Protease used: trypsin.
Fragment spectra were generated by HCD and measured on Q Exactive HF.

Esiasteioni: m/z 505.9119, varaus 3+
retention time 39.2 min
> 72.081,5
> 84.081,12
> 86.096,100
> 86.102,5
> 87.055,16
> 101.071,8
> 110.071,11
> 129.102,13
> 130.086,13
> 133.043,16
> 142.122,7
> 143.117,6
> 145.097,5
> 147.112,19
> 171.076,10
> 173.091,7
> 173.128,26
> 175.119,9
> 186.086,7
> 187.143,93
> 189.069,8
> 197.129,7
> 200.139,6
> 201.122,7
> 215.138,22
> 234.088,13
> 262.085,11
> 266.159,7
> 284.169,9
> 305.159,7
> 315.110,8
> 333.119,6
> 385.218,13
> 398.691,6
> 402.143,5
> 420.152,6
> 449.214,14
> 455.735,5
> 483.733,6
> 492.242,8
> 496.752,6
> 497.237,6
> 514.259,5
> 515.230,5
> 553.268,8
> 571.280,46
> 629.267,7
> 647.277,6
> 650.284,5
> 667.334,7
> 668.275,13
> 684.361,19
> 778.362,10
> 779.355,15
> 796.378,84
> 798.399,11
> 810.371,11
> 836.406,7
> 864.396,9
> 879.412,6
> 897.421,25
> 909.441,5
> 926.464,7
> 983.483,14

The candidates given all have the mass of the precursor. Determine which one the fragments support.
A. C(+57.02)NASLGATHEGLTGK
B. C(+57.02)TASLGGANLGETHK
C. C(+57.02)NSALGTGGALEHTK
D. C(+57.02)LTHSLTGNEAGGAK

Which one? B, C(+57.02)TASLGGANLGETHK. Matches (b and y ions) = 1 for A, 14 for B, 3 for C and 2 for D.

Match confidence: 99%
Assigned peaks:
- 147.11: y1
- 284.17: y2
- 385.22: y3
- 514.26: y4
- 571.28: y5
- 684.36: y6
- 798.40: y7
- 926.46: y9
- 983.48: y10
- 492.24: y10++
- 262.09: b2
- 333.12: b3
- 420.15: b4
- 647.28: b7
- 129.10: y1-H2O
- 130.09: y1-NH3
- 266.16: y2-H2O
- 497.24: y4-NH3
- 553.27: y5-H2O
- 667.33: y6-NH3
- 909.44: y9-NH3
- 483.73: y10-NH3++
- 315.11: b3-H2O
- 402.14: b4-H2O
- 515.23: b5-H2O
- 629.27: b7-H2O
- 133.04: a1
- 234.09: a2
- 145.10: int(TA-CO)
- 173.09: int(TA)
- 173.13: int(SL-CO)
- 186.09: int(AN)
- 201.12: int(SL)
- 84.08: imm(K-NH3)
- 86.10: imm(L/I)
- 87.06: imm(N)
- 110.07: imm(H)